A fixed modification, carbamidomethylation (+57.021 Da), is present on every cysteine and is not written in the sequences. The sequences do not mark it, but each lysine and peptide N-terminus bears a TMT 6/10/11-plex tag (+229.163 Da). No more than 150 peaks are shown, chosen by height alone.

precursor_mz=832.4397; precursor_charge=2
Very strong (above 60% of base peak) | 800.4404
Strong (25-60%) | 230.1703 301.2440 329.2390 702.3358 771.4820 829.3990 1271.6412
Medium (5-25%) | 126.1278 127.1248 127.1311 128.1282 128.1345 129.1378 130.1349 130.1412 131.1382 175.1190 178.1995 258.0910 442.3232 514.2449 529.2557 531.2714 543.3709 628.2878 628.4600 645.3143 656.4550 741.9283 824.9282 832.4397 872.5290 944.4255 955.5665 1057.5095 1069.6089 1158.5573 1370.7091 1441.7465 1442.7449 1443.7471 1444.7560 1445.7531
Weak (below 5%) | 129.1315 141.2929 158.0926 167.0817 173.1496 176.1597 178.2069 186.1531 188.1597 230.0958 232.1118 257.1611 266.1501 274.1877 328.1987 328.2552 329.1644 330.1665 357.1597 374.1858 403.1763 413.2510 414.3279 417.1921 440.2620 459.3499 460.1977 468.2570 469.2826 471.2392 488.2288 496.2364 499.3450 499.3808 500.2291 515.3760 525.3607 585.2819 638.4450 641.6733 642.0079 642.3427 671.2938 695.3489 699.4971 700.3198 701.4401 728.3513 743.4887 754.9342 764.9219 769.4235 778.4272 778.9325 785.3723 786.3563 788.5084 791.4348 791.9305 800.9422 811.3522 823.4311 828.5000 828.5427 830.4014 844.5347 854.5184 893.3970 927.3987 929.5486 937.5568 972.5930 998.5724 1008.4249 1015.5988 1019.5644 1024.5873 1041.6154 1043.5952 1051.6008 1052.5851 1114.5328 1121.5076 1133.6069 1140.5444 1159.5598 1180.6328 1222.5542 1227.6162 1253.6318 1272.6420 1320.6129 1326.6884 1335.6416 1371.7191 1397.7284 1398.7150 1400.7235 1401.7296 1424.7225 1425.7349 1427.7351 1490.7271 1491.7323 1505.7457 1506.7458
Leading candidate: VLTLDTM(ox)NPCVR
Probability: 0.99
Alternatives: n/a
Modified residues: oxidation on M7
Chemical formula: C67[13C]4H123N18[15N]O22S2
Theoretical neutral mass: 1662.8636 Da
Error: +0.7 ppm
Matched intensity: 69%
Bonds covered: 10 of 11
Protein's organism: Mus musculus
Order taken from the database: P9-C10
Assigned peaks:
- reporter, 126.1278
- reporter, 127.1248
- reporter, 127.1311
- reporter, 128.1282
- reporter, 128.1345
- reporter, 129.1315
- reporter, 129.1378
- reporter, 130.1349
- reporter, 130.1412
- reporter, 131.1382
- y1-NH3, 158.0926
- y1, 175.1190
- tag ion, 230.1703
- y2-NH3, 257.1611
- y2, 274.1877
- a1, 301.2440
- b1, 329.2390
- int. TLD, 330.1665
- int. PCV, 357.1597
- a2, 414.3279
- y3-NH3, 417.1921
- b2, 442.3232
- y4-NH3, 514.2449
- a3, 515.3760
- b3-H2O, 525.3607
- y4, 531.2714
- b3, 543.3709
- y5-NH3, 628.2878
- a4, 628.4600
- b4-H2O, 638.4450
- y5, 645.3143
- b4, 656.4550
- y6-CH4SO, 728.3513
- a5, 743.4887
- b5, 771.4820
- precursor-CH4SO++, 800.4404
- precursor-CH4SO++ 13C, 800.9422
- precursor-H2O++, 823.4311
- y7-CH4SO, 829.3990
- y7-CH4SO 13C, 830.4014
- precursor++, 832.4397
- a6, 844.5347
- b6-H2O, 854.5184
- b6, 872.5290
- y7, 893.3970
- y8-CH4SO, 944.4255
- b7-CH4SO, 955.5665
- y8, 1008.4249
- b7, 1019.5644
- y9-CH4SO, 1057.5095
- b8-CH4SO, 1069.6089
- y9, 1121.5076
- b8, 1133.6069
- y10-CH4SO, 1158.5573
- y10-CH4SO 13C, 1159.5598
- y10, 1222.5542
- y11-CH4SO, 1271.6412
- y11-CH4SO 13C, 1272.6420
- b10-CH4SO, 1326.6884
- y11, 1335.6416

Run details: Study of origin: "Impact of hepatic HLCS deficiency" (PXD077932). Organism of origin: Mus musculus. Experimental condition: run type: fraction series; material: liver; genotype: Hlcs floxed; time: 24 h fasted; tmt mix: eGFP-injected control and iCre-injected Hlcs liver knockout; fraction: 5. Digested with trypsin. Instrument: Orbitrap Fusion Lumos; fragmentation: HCD.